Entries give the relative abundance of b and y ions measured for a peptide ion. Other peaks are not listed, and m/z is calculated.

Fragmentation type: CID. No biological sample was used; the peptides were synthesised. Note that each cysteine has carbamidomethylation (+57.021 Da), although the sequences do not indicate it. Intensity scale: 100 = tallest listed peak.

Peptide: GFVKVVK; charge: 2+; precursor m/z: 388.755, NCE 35
630.3973|62 b6,
572.4130|100 y5,
531.3289|19 b5,
473.3446|38 y4,
432.2605|4 b4,
360.2444|32 y6(2+),
345.2496|29 y3,
315.7023|3 b6(2+),
304.1656|9 b3,
286.7101|18 y5(2+),
266.1681|3 b5(2+),
246.1812|8 y2,
216.6339|3 b4(2+),
205.0972|34 b2,
147.1128|31 y1

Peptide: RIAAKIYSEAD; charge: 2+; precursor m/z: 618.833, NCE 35
1080.5571|10 y10,
1032.5836|14 b9,
967.4731|7 y9,
903.5411|15 b8,
896.4360|9 y8,
825.3989|12 y7,
816.5090|91 b7,
697.3039|12 y6,
653.4457|100 b6,
584.2198|57 y5,
552.3140|79 b10(2+),
540.3616|76 b5,
516.7955|81 b9(2+),
484.2402|10 y9(2+),
452.2742|10 b8(2+),
421.1565|19 y4,
413.2031|13 y7(2+),
412.2667|47 b4,
408.7581|18 b7(2+),
341.2296|16 b3,
334.1245|8 y3,
327.2265|1 b6(2+),
270.1924|11 b2,
205.0819|10 y2

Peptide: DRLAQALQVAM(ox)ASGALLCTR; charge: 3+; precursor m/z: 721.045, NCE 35
1265.6340|1 y12,
1213.6357|1 b11,
1166.5657|4 y11,
1095.5286|7 y10,
1066.6003|4 b10,
995.5632|9 b9,
994.0086|15 b19(2+),
948.4931|11 y9,
945.5004|1 y18(2+),
943.4847|29 b18(2+),
896.4948|7 b8,
877.4560|21 y8,
863.4694|100 b17(2+),
853.4398|1 y16(2+),
806.9274|82 b16(2+),
790.4240|37 y7,
789.4105|2 y15(2+),
768.4363|6 b7,
753.8920|1 y14(2+),
750.3854|27 b15(2+),
733.4025|12 y6,
697.3500|4 y13(2+),
686.3561|37 b13(2+),
662.3654|22 y5,
655.3522|4 b6,
642.8401|26 b12(2+),
633.3207|4 y12(2+),
607.3215|9 b11(2+),
584.3151|7 b5,
549.2814|46 y4,
548.2679|4 y10(2+),
533.8038|4 b10(2+),
498.2853|10 b9(2+),
474.7502|1 y9(2+),
456.2565|1 b4,
448.7511|2 b8(2+),
436.1973|45 y3,
384.7218|2 b7(2+),
328.1797|1 b6(2+),
276.1666|6 y2

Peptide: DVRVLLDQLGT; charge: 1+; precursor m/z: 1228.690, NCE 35
1113.6626|100 y10,
1109.6313|11 b10,
1052.6099|3 b9,
1014.5942|3 y9,
939.5258|2 b8,
811.4672|67 b7,
696.4403|26 b6,
583.3562|2 b5

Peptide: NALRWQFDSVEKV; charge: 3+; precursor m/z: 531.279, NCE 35
916.4788|1 b7,
823.4196|12 y7,
769.4104|4 b6,
739.3936|13 y12(2+),
737.8755|16 b12(2+),
703.8750|100 y11(2+),
676.3512|16 y6,
673.8280|4 b11(2+),
647.3329|16 y10(2+),
641.3518|2 b5,
609.3067|3 b10(2+),
569.2824|7 y9(2+),
561.3243|15 y5,
559.7725|2 b9(2+),
516.2565|9 b8(2+),
476.2427|2 y8(2+),
474.2922|9 y4,
458.7430|9 b7(2+),
455.2725|4 b4,
412.2134|5 y7(2+),
385.2088|11 b6(2+),
375.2238|5 y3,
338.6792|2 y6(2+),
299.1714|4 b3,
281.1658|1 y5(2+),
246.1812|2 y2,
186.0873|7 b2

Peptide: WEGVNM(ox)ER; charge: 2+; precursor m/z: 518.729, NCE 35
862.3400|1 b7,
850.3723|7 y7,
721.3298|100 y6,
664.3083|4 y5,
565.2399|22 y4,
472.2191|8 b4,
451.1969|3 y3,
425.6898|2 y7(2+),
373.1506|3 b3,
316.1292|30 b2,
304.1616|3 y2,
175.1190|2 y1

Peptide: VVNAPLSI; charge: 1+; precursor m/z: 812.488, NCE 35
713.4192|1 y7,
681.3930|42 b7,
614.3508|14 y6,
594.3610|25 b6,
500.3079|20 y5,
481.2769|5 b5,
429.2708|100 y4,
384.2242|12 b4,
313.1870|2 b3